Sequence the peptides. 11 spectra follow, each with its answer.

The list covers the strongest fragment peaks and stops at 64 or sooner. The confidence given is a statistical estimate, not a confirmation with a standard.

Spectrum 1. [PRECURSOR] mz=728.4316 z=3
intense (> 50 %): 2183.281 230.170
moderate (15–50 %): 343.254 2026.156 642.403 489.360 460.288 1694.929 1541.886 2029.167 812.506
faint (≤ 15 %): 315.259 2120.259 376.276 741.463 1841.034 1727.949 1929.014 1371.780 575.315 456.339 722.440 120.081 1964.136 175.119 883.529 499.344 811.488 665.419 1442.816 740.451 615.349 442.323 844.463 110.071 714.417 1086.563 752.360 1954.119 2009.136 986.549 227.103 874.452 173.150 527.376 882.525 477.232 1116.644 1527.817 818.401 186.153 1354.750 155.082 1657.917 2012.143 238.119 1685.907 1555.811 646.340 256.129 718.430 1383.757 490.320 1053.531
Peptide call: (+229.16)-LIADVAPSAIRENDIK(+229.16) (0.99)
Modified residues: a TMT 6/10/11-plex tag on the N-terminus and a TMT 6/10/11-plex tag on K16 | Formula: C91[13C]8H169N23[15N]2O29 | Bond coverage: 9 of 15 | From protein: Flap endonuclease 1 (FEN1, P39748)
What each peak is:
y1	376.276
y2	489.360
y4	718.430
y10	1371.780
y11	1442.816
y12	1541.886
y14	1727.949
y15	1841.034
b1	343.254
b2	456.339
b3	527.376
b4	642.403
b6	812.506
b14	1694.929
y6-NH3	986.549
y10-NH3	1354.750
a1	315.259
parent	2183.281
internal APS-H2O	238.119
internal APS	256.129
intact tag	230.170

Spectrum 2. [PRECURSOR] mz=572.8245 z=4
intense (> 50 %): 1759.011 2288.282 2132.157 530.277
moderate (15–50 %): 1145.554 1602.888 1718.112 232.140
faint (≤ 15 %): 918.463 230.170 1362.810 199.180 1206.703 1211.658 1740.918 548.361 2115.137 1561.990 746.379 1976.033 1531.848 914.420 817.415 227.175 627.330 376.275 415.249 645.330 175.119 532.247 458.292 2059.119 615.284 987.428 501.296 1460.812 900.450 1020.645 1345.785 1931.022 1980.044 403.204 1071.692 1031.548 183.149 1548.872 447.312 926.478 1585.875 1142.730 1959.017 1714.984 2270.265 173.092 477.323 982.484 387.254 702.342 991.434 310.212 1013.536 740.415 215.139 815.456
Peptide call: (+229.16)-GQDPLADRGEK(+229.16)DTAK(+229.16) (0.99)
Modified residues: a TMT 6/10/11-plex tag on the N-terminus, a TMT 6/10/11-plex tag on K11 and a TMT 6/10/11-plex tag on K15 | Formula: C89[13C]12H169N24[15N]3O32 | Bond coverage: 10 of 14 | From protein: Major vault protein (MVP, Q14764)
What each peak is:
y1	376.275
y2	447.312
y3	548.361
y5	1020.645
y7	1206.703
y8	1362.810
y10	1548.872
y12	1759.011
b2	415.249
b3	530.277
b4	627.330
b5	740.415
b7	926.478
b12	1740.918
y8-NH3	1345.785
y9-NH3	1460.812
y10-NH3	1531.848
a2	387.254
parent	2288.282
intact tag	230.170

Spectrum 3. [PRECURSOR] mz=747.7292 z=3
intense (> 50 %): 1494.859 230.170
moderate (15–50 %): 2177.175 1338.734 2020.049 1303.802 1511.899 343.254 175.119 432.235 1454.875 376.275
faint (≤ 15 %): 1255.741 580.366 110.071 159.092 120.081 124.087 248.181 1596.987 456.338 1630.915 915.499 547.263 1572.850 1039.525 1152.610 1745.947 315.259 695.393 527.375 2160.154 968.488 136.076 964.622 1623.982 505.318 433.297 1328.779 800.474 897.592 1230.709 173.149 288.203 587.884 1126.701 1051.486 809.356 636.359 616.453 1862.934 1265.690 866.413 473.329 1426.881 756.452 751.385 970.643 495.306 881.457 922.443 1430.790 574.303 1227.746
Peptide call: (+229.16)-M(+15.99)K(+229.16)LNTQEIFDDWAR (0.90)
Modified residues: a TMT 6/10/11-plex tag on the N-terminus, oxidation on M1 and a TMT 6/10/11-plex tag on K2 | Formula: C94[13C]8H159N23[15N]2O29S | Bond coverage: 6 of 13 | From protein: Cytoplasmic dynein 1 heavy chain 1 (DYNC1H1, Q14204)
What each peak is:
y1	175.119
y3	432.235
y4	547.263
y6	809.356
y7	922.443
y8	1051.486
b4-CH4SO	897.592
b6-CH4SO	1126.701
b7-CH4SO	1255.741
b10-CH4SO	1630.915
b11-CH4SO	1745.947
imm(F)	120.081
imm(W)	159.092
intact tag	230.170

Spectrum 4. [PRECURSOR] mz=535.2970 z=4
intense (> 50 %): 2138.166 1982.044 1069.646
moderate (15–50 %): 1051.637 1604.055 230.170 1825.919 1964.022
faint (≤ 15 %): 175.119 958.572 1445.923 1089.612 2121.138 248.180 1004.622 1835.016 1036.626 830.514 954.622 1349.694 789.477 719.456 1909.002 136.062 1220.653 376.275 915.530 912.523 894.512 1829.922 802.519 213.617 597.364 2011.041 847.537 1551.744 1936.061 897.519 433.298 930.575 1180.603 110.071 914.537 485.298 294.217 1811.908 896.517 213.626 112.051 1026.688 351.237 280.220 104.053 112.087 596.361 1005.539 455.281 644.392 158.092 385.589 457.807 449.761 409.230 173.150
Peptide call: (+229.16)-K(+229.16)NEQMMEQK(+229.16)ER (0.99)
Modified residues: a TMT 6/10/11-plex tag on the N-terminus, a TMT 6/10/11-plex tag on K1 and a TMT 6/10/11-plex tag on K9 | Formula: C81[13C]12H159N22[15N]3O27S2 | Bond coverage: 9 of 10 | From protein: Guanylate-binding protein 1 (GBP1, P32455)
What each peak is:
y1	175.119
y4	789.477
y7	1180.603
y10	1551.744
b1++	294.217
b2++	351.237
b3	830.514
b4	958.572
b5	1089.612
b6	1220.653
b7	1349.694
b9	1835.016
y1-NH3	158.092
y3-NH3	644.392
a3	802.519
a4	930.575
parent	2138.166
imm(M)	104.053
imm(R-NH3)	112.087
intact tag	230.170

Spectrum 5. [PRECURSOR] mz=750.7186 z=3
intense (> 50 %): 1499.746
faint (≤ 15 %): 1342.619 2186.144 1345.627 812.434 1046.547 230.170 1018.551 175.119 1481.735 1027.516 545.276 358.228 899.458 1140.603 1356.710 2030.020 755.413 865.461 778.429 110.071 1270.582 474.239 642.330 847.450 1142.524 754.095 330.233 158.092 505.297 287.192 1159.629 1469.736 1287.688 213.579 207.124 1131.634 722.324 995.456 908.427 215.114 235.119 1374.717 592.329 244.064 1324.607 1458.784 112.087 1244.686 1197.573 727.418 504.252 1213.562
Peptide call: (+229.16)-EDAPIGPHLQSM(+15.99)PSEQIR (0.99)
Modified residues: a TMT 6/10/11-plex tag on the N-terminus and oxidation on M12 | Formula: C93[13C]4H157N26[15N]O32S | Bond coverage: 10 of 17 | From protein: Eukaryotic translation initiation factor 3 subunit A (EIF3A, Q14152)
What each peak is:
y1	175.119
b2	474.239
b3	545.276
b4	642.330
b5	755.413
b6	812.434
b8	1046.547
b9	1159.629
b10	1287.688
b11	1374.717
y1-NH3	158.092
y8-CH4SO	899.458
y9-CH4SO	1027.516
y10-CH4SO	1140.603
b11-H2O	1356.710
a5	727.418
a8	1018.551
a9	1131.634
imm(H)	110.071
imm(R-NH3)	112.087
intact tag	230.170

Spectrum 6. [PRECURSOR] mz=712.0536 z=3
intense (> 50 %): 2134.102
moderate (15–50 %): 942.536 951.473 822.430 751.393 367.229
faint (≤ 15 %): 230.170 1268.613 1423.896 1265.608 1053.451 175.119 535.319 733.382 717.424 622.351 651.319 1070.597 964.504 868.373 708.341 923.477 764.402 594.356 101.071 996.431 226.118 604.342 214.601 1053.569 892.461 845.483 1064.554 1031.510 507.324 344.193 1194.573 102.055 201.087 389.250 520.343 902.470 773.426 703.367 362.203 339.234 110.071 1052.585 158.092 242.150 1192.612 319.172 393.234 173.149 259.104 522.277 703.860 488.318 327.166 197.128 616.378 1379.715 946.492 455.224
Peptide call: (+229.16)-HPASEAEIQPQTQVTLR (0.99)
Modified residues: a TMT 6/10/11-plex tag on the N-terminus | Formula: C89[13C]4H153N26[15N]O30 | Bond coverage: 14 of 16 | From protein: Inactive tyrosine-protein kinase 7 (PTK7, Q13308)
What each peak is:
y1	175.119
y3	389.250
y4	488.318
y5	616.378
y6	717.424
y7	845.483
y8	942.536
y9	1070.597
b1	367.229
b3	535.319
b4	622.351
b5	751.393
b6	822.430
b7	951.473
b8	1064.554
b9	1192.612
y1-NH3	158.092
y9-H2O	1052.585
y9-NH3	1053.569
b4-H2O	604.342
b5-H2O	733.382
a1	339.234
a3	507.324
a4	594.356
a7	923.477
internal EA	201.087
internal QP	226.118
internal IQ	242.150
internal PQT	327.166
internal QPQT	455.224
imm(Q)	101.071
imm(E)	102.055
imm(H)	110.071
intact tag	230.170

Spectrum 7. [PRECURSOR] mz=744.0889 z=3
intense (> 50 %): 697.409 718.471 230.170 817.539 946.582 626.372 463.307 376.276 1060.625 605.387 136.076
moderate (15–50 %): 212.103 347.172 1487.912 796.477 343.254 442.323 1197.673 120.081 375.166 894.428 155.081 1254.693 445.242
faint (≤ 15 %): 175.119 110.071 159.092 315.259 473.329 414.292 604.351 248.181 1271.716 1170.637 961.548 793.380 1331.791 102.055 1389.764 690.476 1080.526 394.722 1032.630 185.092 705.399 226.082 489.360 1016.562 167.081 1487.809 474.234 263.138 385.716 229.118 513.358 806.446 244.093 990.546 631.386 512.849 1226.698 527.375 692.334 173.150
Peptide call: (+229.16)-LVYLVENPGGYVAYSK(+229.16) (0.99)
Modified residues: a TMT 6/10/11-plex tag on the N-terminus and a TMT 6/10/11-plex tag on K16 | Formula: C100[13C]8H166N20[15N]2O28 | Bond coverage: 14 of 15 | From protein: Transferrin receptor protein 1 (TFRC, P02786)
What each peak is:
y1	376.276
y2	463.307
y3	626.372
y4	697.409
y5	796.477
y7	1016.562
y9	1170.637
b1	343.254
b2	442.323
b3	605.387
b4	718.471
b5	817.539
b6	946.582
b7	1060.625
b10	1271.716
b9-NH3	1197.673
b10-NH3	1254.693
a1	315.259
a4	690.476
a7	1032.630
internal PG	155.081
internal NP	212.103
internal EN-H2O	226.082
internal VE	229.118
internal EN	244.093
internal VY	263.138
internal PGGY	375.166
internal PGGYV	474.234
imm(E)	102.055
imm(Y)	136.076
intact tag	230.170

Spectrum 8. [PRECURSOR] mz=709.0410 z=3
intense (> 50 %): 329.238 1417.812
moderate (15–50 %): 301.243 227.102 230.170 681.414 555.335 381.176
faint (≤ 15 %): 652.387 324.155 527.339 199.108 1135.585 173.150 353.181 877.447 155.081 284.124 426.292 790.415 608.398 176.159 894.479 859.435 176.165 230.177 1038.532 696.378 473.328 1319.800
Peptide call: (+229.16)-SLSSGESLPGSPTHSLSPR (0.90)
Modified residues: a TMT 6/10/11-plex tag on the N-terminus | Formula: C87[13C]4H150N25[15N]O32 | Bond coverage: 6 of 18 | From protein: Microtubule-associated serine/threonine-protein kinase 4 (MAST4, O15021)
What each peak is:
y6	696.378
y8	894.479
y10	1038.532
y11	1135.585
b6	790.415
b7	877.447
b7-H2O	859.435
intact tag	230.170

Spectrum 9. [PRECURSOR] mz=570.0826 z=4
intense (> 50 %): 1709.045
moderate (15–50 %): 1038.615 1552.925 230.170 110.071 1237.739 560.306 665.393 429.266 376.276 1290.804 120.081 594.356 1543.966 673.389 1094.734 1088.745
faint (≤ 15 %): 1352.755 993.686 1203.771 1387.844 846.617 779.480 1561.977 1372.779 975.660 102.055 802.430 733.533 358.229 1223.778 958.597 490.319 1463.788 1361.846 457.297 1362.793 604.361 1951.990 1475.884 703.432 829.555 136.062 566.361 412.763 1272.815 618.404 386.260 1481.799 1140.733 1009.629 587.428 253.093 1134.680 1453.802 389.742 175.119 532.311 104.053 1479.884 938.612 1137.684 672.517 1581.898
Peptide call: (+229.16)-QAMLENASDIK(+229.16)LEK(+229.16) (0.99)
Modified residues: a TMT 6/10/11-plex tag on the N-terminus, a TMT 6/10/11-plex tag on K11 and a TMT 6/10/11-plex tag on K14 | Formula: C91[13C]12H176N21[15N]3O30S | Bond coverage: 12 of 13 | From protein: ATP-binding cassette sub-family F member 1 (ABCF1, Q8NE71)
What each peak is:
y1	376.276
y3	618.404
y4	975.660
y5	1088.745
y6	1203.771
y7	1290.804
y8	1361.846
y9	1475.884
b1	358.229
b2	429.266
b3	560.306
b4	673.389
b5	802.430
a3	532.311
imm(E)	102.055
imm(M)	104.053
intact tag	230.170

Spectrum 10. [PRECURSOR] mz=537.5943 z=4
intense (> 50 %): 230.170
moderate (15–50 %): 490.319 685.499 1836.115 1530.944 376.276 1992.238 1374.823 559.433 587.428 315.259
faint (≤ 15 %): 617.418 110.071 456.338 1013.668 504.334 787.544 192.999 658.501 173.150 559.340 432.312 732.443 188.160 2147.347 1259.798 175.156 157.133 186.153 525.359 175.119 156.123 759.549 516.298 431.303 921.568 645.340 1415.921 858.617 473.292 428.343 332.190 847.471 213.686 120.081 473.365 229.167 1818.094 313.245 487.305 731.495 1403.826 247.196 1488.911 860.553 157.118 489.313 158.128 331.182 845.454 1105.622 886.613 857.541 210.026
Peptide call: (+229.16)-K(+229.16)VTVGK(+229.16)DDIQK(+229.16) (0.99)
Modified residues: a TMT 6/10/11-plex tag on the N-terminus, a TMT 6/10/11-plex tag on K1, a TMT 6/10/11-plex tag on K6 and a TMT 6/10/11-plex tag on K11 | Formula: C85[13C]16H175N19[15N]4O26 | Bond coverage: 8 of 10 | From protein: Myosin-11 (MYH11, P35749)
What each peak is:
y1	376.276
y2	504.334
y3	617.418
y4	732.443
y5	847.471
b1	587.428
b3	787.544
b4	886.613
b7	1415.921
b8	1530.944
y2-NH3	487.305
a1	559.433
a2	658.501
a3	759.549
a4	858.617
parent	2147.347
internal GK(+229.16)DD	645.340
intact tag	230.170

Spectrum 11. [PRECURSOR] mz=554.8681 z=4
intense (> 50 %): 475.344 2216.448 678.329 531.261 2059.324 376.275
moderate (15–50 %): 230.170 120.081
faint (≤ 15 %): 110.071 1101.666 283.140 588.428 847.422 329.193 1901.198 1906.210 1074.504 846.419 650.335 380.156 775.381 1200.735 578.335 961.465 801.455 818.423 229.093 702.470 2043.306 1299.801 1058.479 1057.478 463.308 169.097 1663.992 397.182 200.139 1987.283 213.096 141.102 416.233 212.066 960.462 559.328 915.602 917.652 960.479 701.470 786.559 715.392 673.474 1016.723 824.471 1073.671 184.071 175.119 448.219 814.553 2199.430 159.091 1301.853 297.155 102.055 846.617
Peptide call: (+229.16)-NK(+229.16)LTGEVVALK(+229.16)K(+229.16) (0.90)
Modified residues: a TMT 6/10/11-plex tag on the N-terminus, a TMT 6/10/11-plex tag on K2, a TMT 6/10/11-plex tag on K11 and a TMT 6/10/11-plex tag on K12 | Formula: C90[13C]16H186N20[15N]4O25 | Bond coverage: 8 of 11 | From protein: Cyclin-dependent kinase 2 (CDK2, P24941)
What each peak is:
y1	376.275
y3	846.617
y4	917.652
y5	1016.723
y8	1301.853
b2	701.470
b3	814.553
b4	915.602
b6	1101.666
b7	1200.735
b8	1299.801
a2	673.474
a3	786.559
a6	1073.671
parent	2216.448
imm(E)	102.055
intact tag	230.170

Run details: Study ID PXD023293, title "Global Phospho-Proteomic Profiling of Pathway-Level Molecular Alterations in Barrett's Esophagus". The sample under study is from Homo sapiens. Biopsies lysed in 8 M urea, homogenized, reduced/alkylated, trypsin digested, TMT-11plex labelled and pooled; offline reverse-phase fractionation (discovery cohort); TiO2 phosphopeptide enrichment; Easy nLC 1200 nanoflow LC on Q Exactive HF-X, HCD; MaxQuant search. Cleaved with trypsin. The peptides were measured on Q Exactive HF-X. Fragment peaks have been charge-reduced to 1+ wherever their charge could be determined.